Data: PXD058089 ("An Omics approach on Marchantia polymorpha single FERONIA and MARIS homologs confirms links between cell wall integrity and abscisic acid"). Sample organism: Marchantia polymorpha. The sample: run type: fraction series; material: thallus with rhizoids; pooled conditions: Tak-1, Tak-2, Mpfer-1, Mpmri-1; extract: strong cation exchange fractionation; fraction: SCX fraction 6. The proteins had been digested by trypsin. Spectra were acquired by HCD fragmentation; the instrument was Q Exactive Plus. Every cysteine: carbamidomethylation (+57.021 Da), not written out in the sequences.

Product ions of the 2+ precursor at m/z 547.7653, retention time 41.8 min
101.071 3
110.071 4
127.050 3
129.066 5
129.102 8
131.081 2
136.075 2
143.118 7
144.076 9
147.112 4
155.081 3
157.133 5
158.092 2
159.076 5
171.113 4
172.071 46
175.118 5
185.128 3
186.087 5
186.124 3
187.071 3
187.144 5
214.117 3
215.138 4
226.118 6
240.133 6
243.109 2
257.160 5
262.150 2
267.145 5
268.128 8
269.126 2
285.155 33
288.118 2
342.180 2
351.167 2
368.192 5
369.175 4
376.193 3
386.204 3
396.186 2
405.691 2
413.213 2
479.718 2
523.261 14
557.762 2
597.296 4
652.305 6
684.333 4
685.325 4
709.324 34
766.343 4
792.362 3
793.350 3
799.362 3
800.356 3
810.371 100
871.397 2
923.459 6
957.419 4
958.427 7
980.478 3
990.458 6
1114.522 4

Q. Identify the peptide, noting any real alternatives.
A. NGITGEFNSR, high

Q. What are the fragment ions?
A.
mz,ion
810.371,y7
172.071,b2
709.324,y6
285.155,b3
523.261,y4
144.076,a2
268.128,b3-NH3
143.118,int(GI-CO)
652.305,y5
923.459,y8
159.076,int(TG)
175.118,y1
368.192,b4-H2O
257.160,a3
267.145,b3-H2O
187.144,int(IT-CO)
215.138,int(IT)
171.113,int(GI)
369.175,b4-NH3
792.362,y7-H2O
187.071,int(GE)
793.350,y7-NH3
376.193,y3
386.204,b4
980.478,y9
288.118,int(TGE)
262.150,y2
158.092,y1-NH3
405.691,y7++
131.081,int(TG-CO)
Likely interfering peptide: AGANVIGVSADSPESHK, charge 3, m/z 546.94; its peaks: b2 129.066, y1 147.112, b5 413.213, y5 597.296, y6 684.333, y7 799.362, y9 957.419